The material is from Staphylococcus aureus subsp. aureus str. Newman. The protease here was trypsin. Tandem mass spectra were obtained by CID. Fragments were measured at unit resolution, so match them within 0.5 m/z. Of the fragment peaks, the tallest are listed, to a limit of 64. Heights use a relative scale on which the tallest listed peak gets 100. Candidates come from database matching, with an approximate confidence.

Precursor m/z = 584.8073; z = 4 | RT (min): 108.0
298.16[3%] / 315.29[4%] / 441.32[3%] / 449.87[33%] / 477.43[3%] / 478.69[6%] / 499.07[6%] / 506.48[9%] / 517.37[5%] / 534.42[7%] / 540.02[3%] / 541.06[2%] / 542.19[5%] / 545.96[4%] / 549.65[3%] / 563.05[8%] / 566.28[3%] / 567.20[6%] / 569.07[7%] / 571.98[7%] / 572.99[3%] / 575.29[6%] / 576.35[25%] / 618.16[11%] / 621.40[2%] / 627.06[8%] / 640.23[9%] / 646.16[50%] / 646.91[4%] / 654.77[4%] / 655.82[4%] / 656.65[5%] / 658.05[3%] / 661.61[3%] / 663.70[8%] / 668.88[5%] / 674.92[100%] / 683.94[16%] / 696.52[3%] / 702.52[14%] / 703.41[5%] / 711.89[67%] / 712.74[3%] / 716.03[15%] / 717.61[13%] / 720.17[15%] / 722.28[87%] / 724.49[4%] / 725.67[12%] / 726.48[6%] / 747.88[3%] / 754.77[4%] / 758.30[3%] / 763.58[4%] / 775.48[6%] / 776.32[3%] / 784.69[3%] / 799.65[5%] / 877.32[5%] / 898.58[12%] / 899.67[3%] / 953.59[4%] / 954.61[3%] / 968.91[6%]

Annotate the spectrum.
702.52 (y6); 898.58 (y8 +PV); 506.48 (y9++ +L); 618.16 (y16+++); 717.61 (y19+++ +QGL); 315.29 (b2 +WQ); 663.70 (b11++); 720.17 (b12++ +L); 449.87 (y8++ or y12+++); 703.41 (y6 isotope); 899.67 (y8 isotope)

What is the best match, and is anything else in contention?
WQGLVEEFKAHLPVNENTPK 0.99

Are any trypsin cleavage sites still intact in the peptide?
The enzyme failed to cut after K9, giving a count of 1.